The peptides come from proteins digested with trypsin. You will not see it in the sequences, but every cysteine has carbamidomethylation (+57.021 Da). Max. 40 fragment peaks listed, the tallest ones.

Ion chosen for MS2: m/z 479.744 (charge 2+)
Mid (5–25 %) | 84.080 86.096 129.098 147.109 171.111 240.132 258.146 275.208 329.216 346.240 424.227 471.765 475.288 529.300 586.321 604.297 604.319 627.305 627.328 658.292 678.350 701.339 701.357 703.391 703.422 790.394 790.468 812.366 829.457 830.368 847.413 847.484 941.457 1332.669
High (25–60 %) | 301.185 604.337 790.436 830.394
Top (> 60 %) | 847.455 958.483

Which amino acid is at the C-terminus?
That is lysine (K).

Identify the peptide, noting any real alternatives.
KEGDLDGPK [confident]

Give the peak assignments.
K-NH3 immonium 84.080; L/I immonium 86.096; y1 147.109; b2-H2O 240.132; b2 258.146; y3 301.185; y5 529.300; y6-NH3 627.305; b6 658.292; y7 701.339; b8 812.366; y8 830.394; precursor 958.483

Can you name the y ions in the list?
y1, y3, y5, y7 and y8.

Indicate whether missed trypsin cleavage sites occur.
1 skipped, after K1.

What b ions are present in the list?
b2, b6 and b8.

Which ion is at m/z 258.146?
What appears at m/z 258.146 is b2, namely the first 2 residues (KE), charge 1+.